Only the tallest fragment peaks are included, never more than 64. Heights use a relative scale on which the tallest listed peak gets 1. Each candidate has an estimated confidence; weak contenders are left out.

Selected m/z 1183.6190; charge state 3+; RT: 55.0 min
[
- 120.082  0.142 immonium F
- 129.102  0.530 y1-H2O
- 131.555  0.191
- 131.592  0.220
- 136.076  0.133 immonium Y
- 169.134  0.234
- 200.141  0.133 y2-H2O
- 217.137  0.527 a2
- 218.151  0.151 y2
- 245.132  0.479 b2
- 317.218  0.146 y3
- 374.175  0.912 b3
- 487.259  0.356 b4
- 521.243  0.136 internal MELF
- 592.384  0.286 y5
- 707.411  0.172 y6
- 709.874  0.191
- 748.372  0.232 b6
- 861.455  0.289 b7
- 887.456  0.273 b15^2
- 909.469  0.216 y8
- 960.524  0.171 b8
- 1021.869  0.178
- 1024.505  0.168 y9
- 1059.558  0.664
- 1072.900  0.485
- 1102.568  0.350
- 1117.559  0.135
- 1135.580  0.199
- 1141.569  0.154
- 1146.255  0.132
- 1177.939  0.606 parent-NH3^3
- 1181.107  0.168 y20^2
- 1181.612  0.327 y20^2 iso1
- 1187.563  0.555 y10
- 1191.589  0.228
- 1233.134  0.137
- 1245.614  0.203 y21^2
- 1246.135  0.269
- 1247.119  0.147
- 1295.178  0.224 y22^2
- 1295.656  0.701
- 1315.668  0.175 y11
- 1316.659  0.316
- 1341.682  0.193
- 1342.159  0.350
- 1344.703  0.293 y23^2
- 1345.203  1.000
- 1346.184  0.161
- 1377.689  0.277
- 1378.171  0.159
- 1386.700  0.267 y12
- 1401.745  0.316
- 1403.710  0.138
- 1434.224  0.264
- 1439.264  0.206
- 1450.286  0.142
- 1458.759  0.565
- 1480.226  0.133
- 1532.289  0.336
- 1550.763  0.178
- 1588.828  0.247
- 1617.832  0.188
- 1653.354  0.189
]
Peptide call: LMELFNIVVEKVENDIIYAKYDSDDFKVAK - 99%
Modifications: none; Molecular formula: C163H254N36O50S; Monoisotopic mass: 3547.8160 Da; Matched intensity: 45%; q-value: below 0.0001; Protein: Glutamate--tRNA ligase (gltX, Q6LYI0); Location: 456-485; Order not shown by the fragments: L1-M2, F5-N6, K11-D15, I16-Y18, S23-D24, F26-K27, A29-K30

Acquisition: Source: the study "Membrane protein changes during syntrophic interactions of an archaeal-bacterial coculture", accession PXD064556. Species in the dataset: Nitratidesulfovibrio vulgaris str. Hildenborough and Methanococcus maripaludis S2. Digestion protease: trypsin. Peptides were fragmented with HCD and the spectra were recorded on Orbitrap Exploris 480.